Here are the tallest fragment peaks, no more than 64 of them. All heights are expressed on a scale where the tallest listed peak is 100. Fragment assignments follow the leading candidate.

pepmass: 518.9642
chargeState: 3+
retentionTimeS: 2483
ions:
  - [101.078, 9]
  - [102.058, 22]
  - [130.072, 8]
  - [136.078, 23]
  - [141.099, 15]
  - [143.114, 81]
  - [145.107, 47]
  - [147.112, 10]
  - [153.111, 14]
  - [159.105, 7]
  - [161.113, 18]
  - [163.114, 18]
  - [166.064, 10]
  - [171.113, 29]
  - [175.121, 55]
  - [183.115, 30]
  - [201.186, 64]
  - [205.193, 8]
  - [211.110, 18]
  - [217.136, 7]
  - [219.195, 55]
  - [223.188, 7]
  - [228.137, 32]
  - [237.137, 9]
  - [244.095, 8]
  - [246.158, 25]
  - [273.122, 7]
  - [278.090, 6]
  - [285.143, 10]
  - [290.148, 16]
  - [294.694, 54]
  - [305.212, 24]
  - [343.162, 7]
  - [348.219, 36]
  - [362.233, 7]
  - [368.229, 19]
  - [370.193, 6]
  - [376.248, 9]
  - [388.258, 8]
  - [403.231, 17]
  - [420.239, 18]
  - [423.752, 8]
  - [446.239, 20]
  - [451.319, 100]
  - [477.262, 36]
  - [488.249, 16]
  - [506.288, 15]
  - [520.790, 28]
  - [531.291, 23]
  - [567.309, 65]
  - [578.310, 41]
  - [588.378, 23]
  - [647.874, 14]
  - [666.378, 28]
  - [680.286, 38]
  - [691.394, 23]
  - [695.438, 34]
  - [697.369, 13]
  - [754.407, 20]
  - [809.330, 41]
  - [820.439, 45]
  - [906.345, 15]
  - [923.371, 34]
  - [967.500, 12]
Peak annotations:
y1 +K[iTRAQ8plex]	451.32
y2 +H	588.38
y2^2	294.69
y3^2 +F	368.23
b1 +[iTRAQ8plex]-G	362.23
b2 +D	477.26
b3 +T	578.31
b4 +L	691.39
b5 +E	820.44
b6 +F	967.50
tag ion	305.21
Plausible peptides:
#1 [iTRAQ8plex]-GDTLEFHK[iTRAQ8plex]	almost certain
Mods: an iTRAQ 8-plex tag on the N-terminus and an iTRAQ 8-plex tag on K8
Elemental formula: C56[13C]14H111N17[15N]2O20
Calculated monoisotopic mass: 1553.8663 Da
Precursor error: +2.9 ppm
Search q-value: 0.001
Residues whose order the peaks leave open: none

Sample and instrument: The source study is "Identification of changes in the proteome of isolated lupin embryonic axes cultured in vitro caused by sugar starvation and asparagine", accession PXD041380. Species listed for the study: Lupinus albus and Lupinus mutabilis. Sample conditions: material: embryonic axes; time: 96 h in vitro culture; medium: Heller medium. The digestion used trypsin. Data acquired on Q Exactive.